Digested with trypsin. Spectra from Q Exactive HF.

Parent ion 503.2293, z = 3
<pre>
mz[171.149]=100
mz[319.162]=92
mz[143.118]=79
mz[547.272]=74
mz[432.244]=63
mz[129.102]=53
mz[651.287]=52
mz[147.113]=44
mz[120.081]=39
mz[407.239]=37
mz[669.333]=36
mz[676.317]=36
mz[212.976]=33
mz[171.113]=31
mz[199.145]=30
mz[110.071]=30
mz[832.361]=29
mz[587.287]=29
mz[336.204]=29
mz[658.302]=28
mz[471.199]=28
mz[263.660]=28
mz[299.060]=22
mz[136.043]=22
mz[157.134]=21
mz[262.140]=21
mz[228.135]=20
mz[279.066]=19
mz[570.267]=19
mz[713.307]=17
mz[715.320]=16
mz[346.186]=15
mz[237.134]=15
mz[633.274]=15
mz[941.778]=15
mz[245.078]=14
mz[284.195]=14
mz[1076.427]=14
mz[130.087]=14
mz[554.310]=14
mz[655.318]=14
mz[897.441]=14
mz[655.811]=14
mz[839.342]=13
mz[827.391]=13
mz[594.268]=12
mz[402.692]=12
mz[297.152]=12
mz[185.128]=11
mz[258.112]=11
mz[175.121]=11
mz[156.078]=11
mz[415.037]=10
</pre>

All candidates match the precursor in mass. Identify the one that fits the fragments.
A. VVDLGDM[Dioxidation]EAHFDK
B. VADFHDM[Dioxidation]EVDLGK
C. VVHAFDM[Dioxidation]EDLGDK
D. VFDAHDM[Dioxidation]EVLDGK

Final answer: C, VVHAFDM[Dioxidation]EDLGDK. Matched b and y ions per candidate: 3 for A, 5 for B, 14 for C and 5 for D.

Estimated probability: 0.90
Matched peaks: y1 147.113, y2 262.140, y3 319.162, y4 432.244, y5 547.272, y6 676.317, y7 839.342, b2 199.145, b3 336.204, b4 407.239, b5 554.310, b6 669.333, b7 832.361, b9 1076.427, y1-H2O 129.102, y1-NH3 130.087, y6-H2O 658.302, a2 171.149, int(LG-CO) 143.118, int(LG) 171.113, int(VH) 237.134, int(ED) 245.078, int(DM[Dioxidation]) 279.066, int(HAFD) 471.199, imm(H) 110.071, imm(F) 120.081